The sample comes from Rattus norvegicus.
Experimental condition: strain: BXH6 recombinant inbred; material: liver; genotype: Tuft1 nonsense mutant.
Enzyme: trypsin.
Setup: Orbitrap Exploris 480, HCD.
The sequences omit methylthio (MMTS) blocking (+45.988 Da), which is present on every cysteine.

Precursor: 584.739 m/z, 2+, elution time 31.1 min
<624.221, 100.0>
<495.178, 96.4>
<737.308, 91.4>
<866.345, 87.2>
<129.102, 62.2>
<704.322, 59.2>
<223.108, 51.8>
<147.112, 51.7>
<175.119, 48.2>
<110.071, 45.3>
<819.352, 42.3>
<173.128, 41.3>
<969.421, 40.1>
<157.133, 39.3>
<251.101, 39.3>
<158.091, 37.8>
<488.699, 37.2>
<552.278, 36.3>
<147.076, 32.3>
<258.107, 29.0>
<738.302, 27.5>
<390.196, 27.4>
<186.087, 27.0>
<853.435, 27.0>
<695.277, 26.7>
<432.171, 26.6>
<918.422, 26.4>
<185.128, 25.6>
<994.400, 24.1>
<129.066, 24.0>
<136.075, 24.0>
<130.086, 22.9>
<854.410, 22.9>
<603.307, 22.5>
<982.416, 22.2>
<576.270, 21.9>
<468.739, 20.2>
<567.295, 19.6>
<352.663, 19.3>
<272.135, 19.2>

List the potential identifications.
SSQELEGNCR
Probability correct: 99%
Also possible: none

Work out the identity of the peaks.
a2 at 147.08; y1-NH3 at 158.09; y1 at 175.12; b4 at 432.17; y8-H2O 2+ at 488.70; y4 at 495.18; y5 at 624.22; y6 at 737.31; y7 at 866.35; y8 at 994.40

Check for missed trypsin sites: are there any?
Zero missed sites.